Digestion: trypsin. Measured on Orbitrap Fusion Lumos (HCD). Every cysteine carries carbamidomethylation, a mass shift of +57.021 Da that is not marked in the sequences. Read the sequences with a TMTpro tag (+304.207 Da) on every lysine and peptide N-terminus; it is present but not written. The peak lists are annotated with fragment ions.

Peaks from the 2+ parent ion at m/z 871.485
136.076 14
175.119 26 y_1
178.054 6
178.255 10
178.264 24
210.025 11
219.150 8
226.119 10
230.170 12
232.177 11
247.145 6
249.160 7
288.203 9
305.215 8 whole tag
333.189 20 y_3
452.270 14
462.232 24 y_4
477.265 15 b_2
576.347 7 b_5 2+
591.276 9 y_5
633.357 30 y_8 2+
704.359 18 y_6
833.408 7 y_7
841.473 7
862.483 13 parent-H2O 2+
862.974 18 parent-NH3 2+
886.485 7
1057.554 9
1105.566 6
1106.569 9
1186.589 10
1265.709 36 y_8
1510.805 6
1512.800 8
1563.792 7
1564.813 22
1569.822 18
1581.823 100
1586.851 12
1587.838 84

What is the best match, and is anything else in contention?
* GDKEIEESAR 99%

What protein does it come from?
Titin (Ttn, A2ASS6), residues 25451 to 25460.

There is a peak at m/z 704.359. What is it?
m/z 704.359 corresponds to y_6, i.e. the last 6 residues (IEESAR), charge 1+.